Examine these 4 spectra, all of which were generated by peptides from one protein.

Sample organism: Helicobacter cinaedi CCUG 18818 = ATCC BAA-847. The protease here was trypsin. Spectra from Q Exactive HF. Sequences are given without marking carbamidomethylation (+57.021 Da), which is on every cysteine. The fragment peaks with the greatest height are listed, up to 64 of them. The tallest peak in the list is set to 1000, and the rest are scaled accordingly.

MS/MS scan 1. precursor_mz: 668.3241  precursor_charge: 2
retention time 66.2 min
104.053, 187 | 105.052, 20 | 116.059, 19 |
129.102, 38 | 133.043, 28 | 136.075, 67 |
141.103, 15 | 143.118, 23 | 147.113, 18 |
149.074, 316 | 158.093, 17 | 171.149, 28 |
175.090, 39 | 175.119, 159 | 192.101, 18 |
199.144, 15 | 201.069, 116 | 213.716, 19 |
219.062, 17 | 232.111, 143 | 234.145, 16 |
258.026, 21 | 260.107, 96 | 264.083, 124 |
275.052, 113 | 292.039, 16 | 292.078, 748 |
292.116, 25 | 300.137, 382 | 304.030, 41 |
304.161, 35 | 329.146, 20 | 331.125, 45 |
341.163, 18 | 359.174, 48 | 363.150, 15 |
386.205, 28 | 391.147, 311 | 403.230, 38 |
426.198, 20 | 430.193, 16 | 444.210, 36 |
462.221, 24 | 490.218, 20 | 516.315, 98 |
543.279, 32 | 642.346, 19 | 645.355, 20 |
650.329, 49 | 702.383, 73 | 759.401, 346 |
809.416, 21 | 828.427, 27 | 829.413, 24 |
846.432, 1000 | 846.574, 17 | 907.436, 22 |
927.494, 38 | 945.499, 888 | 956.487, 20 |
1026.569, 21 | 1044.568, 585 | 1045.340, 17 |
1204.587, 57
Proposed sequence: MCVVSGGEIVER
Probability correct: 99%
Close rivals: none close
Fragment assignments:
104.053 immonium M
133.043 immonium C(cam)
158.093 y1-NH3
171.149 internal VV-CO
175.119 y1
199.144 internal VV
232.111 internal CV-CO
260.107 internal CV
264.083 a2
292.078 b2
304.161 y2
331.125 internal SGGE
359.174 internal CVV
363.150 a3
386.205 y3-NH3
391.147 b3
403.230 y3
462.221 a4
490.218 b4
516.315 y4
645.355 y5
702.383 y6
759.401 y7
828.427 y8-H2O
846.432 y8
927.494 y9-H2O
945.499 y9
1044.568 y10

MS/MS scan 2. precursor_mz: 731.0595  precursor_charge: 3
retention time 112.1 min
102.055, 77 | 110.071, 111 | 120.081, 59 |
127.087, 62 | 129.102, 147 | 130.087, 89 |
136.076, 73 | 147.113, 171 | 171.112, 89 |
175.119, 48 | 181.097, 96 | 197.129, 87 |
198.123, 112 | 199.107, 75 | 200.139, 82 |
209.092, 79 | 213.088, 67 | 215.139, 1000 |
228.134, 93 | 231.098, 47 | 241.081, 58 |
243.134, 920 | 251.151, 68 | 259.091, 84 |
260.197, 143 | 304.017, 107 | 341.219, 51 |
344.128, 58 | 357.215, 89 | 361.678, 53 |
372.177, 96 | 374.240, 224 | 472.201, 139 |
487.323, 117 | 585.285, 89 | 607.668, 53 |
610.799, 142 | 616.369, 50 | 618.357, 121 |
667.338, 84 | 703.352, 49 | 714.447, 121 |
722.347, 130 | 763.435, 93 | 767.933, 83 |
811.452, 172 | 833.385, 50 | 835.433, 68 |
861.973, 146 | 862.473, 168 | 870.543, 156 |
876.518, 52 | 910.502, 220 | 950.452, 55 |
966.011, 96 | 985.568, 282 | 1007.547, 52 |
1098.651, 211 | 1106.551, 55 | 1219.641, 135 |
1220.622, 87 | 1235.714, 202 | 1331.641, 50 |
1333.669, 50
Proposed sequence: LEEPTSGEIHIDGVNLLNLK
Probability correct: 99%
Close rivals: none close
Fragment assignments:
102.055 immonium E
110.071 immonium H
129.102 y1-H2O
130.087 y1-NH3
147.113 y1
171.112 internal PT-CO
181.097 internal PT-H2O
199.107 internal PT
200.139 internal NL-CO
215.139 a2
228.134 internal NL
231.098 internal EE-CO
241.081 internal EE-H2O
243.134 b2
251.151 internal IH
259.091 internal EE
260.197 y2
341.219 internal NLL
357.215 y3-NH3
372.177 b3
374.240 y3
472.201 internal PTSGE
487.323 y4
585.285 internal PTSGEI
618.357 y11(2+)
714.447 y6
767.933 y14(2+)
811.452 y15(2+)
861.973 y16(2+)
862.473 y16(2+) isotope
870.543 y8
910.502 y17(2+)
966.011 y18-H2O(2+)
985.568 y9
1098.651 y10
1235.714 y11

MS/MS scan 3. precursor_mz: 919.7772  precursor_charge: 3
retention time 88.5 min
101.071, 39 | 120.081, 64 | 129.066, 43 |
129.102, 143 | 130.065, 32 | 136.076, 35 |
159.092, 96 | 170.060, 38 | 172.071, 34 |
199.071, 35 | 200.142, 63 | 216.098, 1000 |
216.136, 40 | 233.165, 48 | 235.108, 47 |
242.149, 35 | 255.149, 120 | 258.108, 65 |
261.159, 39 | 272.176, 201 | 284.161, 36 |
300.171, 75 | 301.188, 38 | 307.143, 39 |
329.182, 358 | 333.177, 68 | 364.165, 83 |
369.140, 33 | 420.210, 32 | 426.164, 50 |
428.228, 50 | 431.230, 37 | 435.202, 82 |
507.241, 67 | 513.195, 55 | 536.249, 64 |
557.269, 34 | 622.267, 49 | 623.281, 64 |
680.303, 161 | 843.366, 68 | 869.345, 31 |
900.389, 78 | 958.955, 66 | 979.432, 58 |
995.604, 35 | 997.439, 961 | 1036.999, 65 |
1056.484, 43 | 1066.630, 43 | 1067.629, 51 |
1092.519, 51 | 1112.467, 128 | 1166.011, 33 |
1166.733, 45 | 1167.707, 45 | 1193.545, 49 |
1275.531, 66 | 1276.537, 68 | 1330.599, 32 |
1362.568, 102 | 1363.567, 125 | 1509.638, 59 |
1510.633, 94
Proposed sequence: WLQEQGVSVESLAHHSAYIDSSKGE
Probability correct: 99%
Close rivals: none close
Fragment assignments:
101.071 immonium Q
136.076 immonium Y
159.092 immonium W
272.176 a2
300.171 b2
333.177 y3
420.210 y4
428.228 b3
507.241 y5
557.269 b4
622.267 y6
958.955 y18(2+)
1036.999 y20(2+)
1056.484 y10
1092.519 y21-NH3(2+)
1193.545 y11
1330.599 y12
Probable second peptide in the scan: TNIFSYDPGYGSTAGCK (2+, m/z 919.41): b2 216.098, y2 307.143, b3 329.182, y3 364.165, y4 435.202, y5 536.249, y6 623.281, y7 680.303, y8 843.366, y9 900.389, y10 997.439, y11 1112.467, y12 1275.531, y13 1362.568, y14 1509.638

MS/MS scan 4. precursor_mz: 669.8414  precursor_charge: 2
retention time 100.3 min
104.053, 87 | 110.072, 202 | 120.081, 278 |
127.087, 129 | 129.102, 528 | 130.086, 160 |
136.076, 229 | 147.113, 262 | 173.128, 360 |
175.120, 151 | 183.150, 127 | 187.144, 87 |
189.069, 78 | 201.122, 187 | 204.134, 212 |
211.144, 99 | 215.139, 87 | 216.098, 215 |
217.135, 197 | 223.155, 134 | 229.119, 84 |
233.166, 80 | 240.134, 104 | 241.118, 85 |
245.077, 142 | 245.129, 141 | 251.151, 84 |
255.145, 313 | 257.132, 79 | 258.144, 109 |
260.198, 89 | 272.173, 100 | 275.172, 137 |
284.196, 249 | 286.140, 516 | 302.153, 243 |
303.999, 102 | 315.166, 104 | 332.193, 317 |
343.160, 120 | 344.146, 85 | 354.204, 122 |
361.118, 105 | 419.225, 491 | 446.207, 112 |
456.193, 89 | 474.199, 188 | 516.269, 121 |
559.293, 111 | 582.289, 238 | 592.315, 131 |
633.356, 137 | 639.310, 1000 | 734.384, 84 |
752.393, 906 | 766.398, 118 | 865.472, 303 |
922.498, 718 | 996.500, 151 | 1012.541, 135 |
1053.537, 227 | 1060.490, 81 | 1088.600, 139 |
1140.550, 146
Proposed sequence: GDIMGIIGYSGAGK
Probability correct: 99%
Close rivals: none close
Fragment assignments:
104.053 immonium M
129.102 y1-H2O
130.086 y1-NH3
136.076 immonium Y
147.113 y1
189.069 internal MG
201.122 internal DI-CO
204.134 y2
216.098 internal SGA
229.119 internal DI
258.144 a3
275.172 y3
284.196 internal GII
286.140 b3
302.153 internal IMG
315.166 y4-NH3
332.193 y4
419.225 y5
446.207 a5
456.193 b5-H2O
474.199 b5
582.289 y6
639.310 y7
734.384 y8-H2O
752.393 y8
865.472 y9
922.498 y10
1053.537 y11

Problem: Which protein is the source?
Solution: Cell division ATP-binding protein FtsE (metN, A0AAI8QI11).

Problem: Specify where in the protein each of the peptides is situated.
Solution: GDIMGIIGYSGAGK (28-41), LEEPTSGEIHIDGVNLLNLK (51-70), MCVVSGGEIVER (208-219), WLQEQGVSVESLAHHSAYIDSSKGE (319-343).

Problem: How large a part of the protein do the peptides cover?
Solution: 71 of 343 amino acid residues (21%).